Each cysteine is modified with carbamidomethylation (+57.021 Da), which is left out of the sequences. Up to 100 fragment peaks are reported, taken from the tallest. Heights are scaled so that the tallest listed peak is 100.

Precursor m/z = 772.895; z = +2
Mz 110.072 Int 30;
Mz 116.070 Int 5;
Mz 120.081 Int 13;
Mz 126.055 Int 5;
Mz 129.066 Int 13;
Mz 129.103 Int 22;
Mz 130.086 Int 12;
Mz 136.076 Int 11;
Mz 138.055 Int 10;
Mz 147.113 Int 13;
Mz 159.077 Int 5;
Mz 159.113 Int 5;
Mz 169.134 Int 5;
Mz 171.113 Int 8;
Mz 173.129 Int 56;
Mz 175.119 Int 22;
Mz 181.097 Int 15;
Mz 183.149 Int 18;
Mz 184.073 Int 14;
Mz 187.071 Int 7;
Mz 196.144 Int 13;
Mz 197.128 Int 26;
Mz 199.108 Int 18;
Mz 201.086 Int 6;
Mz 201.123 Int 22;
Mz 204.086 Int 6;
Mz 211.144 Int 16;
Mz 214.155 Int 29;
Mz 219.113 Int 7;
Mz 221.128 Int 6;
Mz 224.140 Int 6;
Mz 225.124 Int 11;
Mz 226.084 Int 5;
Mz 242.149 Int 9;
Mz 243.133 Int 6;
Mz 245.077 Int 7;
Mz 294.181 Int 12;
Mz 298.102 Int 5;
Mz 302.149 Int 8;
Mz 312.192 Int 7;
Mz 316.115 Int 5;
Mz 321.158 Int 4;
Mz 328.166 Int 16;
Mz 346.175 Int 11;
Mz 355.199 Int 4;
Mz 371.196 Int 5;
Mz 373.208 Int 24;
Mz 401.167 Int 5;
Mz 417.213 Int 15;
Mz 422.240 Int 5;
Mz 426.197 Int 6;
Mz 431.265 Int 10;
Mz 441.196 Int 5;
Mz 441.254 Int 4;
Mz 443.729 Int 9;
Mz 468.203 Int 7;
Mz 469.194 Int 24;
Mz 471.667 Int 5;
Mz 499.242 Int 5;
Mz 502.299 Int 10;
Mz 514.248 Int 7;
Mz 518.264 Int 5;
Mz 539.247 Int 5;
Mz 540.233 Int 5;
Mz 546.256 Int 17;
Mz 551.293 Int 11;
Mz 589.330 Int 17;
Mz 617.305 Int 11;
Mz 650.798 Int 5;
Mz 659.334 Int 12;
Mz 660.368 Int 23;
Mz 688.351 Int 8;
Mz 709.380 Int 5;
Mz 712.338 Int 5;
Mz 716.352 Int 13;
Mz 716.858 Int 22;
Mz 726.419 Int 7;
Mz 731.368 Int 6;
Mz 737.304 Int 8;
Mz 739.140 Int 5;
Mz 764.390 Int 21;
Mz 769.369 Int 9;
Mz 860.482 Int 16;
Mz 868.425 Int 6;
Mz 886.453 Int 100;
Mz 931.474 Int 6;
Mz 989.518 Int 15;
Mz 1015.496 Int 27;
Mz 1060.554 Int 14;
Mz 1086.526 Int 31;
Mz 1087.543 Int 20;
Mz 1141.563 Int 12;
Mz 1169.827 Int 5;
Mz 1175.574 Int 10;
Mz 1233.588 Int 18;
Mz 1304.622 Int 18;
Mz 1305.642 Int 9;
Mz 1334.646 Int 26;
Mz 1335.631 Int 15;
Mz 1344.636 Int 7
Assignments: y1 +R = 175.119 | y4 +YNV = 551.293 | y5 +H = 688.351 | y7 +PT = 886.453 | y7^2+ = 443.729 | y8 +E = 1015.496 | y9 +A = 1086.526 | y10 +F = 1233.588 | y10^2+ = 617.305 | y11 +T = 1334.646 | y12^2+ +P = 716.352 | b2 +LP = 211.144 | b3 +T = 312.192 | b6 +FAE = 659.334 | y8-H2O^2+ = 499.242 | b3-H2O = 294.181 | b4-H2O = 441.254 | a2 = 183.149 | prec-NH3^2+ = 764.390 | internal PTF-H2O = 328.166 | internal PTF = 346.175 | internal PTFA = 417.213 | internal PTFAE = 546.256 | internal PTHYNV = 712.338 | immonium H = 110.072 | immonium F = 120.081 | immonium Y = 136.076 | y12^2+ 13C = 716.858
Proposed sequence: LPTFAEPTHYNVR
Reliability: 99%
Could also be: n/a
Modified residues: none | Backbone bonds with an ion: 9 of 12 | Order not shown by the fragments: P7-T8, Y10-V12

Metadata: Enzyme: trypsin. Fragmented using HCD.